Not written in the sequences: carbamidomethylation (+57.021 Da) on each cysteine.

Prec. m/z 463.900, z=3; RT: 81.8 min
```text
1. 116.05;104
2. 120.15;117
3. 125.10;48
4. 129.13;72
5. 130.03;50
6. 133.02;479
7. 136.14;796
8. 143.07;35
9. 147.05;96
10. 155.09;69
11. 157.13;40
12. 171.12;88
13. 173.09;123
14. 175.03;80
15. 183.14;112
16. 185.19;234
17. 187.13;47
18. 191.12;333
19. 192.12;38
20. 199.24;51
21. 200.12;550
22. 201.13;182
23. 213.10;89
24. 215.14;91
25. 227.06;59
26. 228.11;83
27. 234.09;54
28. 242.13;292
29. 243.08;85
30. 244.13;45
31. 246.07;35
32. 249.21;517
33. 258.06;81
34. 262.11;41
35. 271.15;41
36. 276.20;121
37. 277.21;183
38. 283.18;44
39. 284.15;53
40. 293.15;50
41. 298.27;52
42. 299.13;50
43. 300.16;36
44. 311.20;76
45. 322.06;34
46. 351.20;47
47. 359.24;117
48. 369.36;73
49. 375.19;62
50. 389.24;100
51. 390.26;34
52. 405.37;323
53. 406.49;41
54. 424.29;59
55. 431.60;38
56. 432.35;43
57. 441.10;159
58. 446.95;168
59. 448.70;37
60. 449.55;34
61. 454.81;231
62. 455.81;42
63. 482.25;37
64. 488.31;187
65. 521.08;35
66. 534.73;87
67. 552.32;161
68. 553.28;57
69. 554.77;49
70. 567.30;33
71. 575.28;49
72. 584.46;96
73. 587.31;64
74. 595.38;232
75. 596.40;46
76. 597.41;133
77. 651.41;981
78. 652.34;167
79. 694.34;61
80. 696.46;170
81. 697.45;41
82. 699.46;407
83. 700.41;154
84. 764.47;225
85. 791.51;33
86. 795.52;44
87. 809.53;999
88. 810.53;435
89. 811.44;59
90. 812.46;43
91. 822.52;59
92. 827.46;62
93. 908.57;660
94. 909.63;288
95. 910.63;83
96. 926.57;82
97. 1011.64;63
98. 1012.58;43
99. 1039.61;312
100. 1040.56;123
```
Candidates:
1. LVRPEVDVMCTA - 99%
Formula: C58H100N16O19S2
Theoretical neutral mass: 1388.6792 Da
Bonds covered: 8 of 11
Organism: Homo sapiens
Precursor neutral mass: 1388.678 Da
Termini: one end was not made by the enzyme
Order not shown by the fragments: L1-V2, P4-E5, T11-A12
Fragment ions:
b7: 809.53
b8: 908.57
b7 M+1: 810.53
y2: 191.12
b7++: 405.37
b9: 1039.61
b8 M+1: 909.63
a2 or b3++: 185.19
b5: 595.38
b8++: 454.81
y6: 696.46
b9 M+1: 1040.56
y2-H2O: 173.09
b2: 213.10
b3: 369.36
b5++: 298.27
y3: 351.20
b5 M+1: 596.40
y7: 795.52
y6 M+1: 697.45
y4: 482.25
b7-H2O: 791.51

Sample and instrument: The sample is from Homo sapiens. Conditions of this sample: material: neuron-derived exosomes from blood plasma; clinical group: Parkinson disease; extract: L1CAM immunocapture, S-trap tryptic digest. The protein sample was treated with trypsin for digestion. Spectra were acquired by HCD fragmentation; the instrument was Orbitrap Fusion. The fragment scans are low resolution (about ±0.5 m/z).